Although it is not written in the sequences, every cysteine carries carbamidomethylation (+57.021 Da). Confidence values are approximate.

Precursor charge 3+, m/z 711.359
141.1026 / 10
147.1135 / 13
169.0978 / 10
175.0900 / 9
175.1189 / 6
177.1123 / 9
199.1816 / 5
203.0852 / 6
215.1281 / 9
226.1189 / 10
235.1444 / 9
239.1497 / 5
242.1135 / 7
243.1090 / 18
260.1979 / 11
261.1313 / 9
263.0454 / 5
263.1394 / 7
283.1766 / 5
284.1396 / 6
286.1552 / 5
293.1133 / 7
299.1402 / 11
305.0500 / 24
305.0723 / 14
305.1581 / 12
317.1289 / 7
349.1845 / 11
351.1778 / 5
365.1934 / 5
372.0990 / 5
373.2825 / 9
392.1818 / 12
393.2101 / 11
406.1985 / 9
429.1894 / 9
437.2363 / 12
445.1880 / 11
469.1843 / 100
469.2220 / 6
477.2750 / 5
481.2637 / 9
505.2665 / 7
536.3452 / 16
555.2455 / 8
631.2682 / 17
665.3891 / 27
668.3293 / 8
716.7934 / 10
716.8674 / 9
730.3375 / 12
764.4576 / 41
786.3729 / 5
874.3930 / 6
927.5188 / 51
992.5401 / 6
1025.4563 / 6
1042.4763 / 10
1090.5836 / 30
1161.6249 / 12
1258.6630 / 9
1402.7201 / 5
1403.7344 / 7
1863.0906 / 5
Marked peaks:
147.1135	y(1)
260.1979	y(2)
373.2825	y(3)
536.3452	y(4)
665.3891	y(5)
764.4576	y(6)
927.5188	y(7)
1090.5836	y(8)
1161.6249	y(9)
1402.7201	y(12)
203.0852	b(2)
317.1289	b(3)
445.1880	b(4)
631.2682	b(5)
730.3375	b(6)
874.3930	b(8)
1042.4763	b(10)
1025.4563	b(10)-NH3
175.0900	a(2)
226.1189	internal GPA
242.1135	internal SGP
392.1818	internal YVE
406.1985	internal EYL
429.1894	internal NQW
505.2665	internal VEYL
555.2455	internal YYVE
1403.7344	y(12) M+1
Proposed sequence: AMNQWVSGPAYYVEYLIK
Match confidence: confident
Modifications: none; Formula: C101H146N22O27S; Monoisotopic mass: 2131.0448 Da; Intensity explained: 48%; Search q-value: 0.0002; From protein: Fetuin-B (Fetub, Q9QXC1)

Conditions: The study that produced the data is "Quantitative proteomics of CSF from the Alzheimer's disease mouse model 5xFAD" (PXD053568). Sample from Mus musculus. The study tests how amyloid pathology in the 5xFAD Alzheimer's disease mouse model changes the cerebrospinal fluid proteome, using an improved CSF collection method. CSF from 7-month-old 5xFAD mice and wild-type littermates (n = 5 each) was analysed by label-free LC-MS/MS with both data-dependent and data-independent acquisition. Recorded for this sample: material: cerebrospinal fluid. The proteins had been digested by trypsin. The spectra come from Q Exactive HF, and fragmentation was by HCD.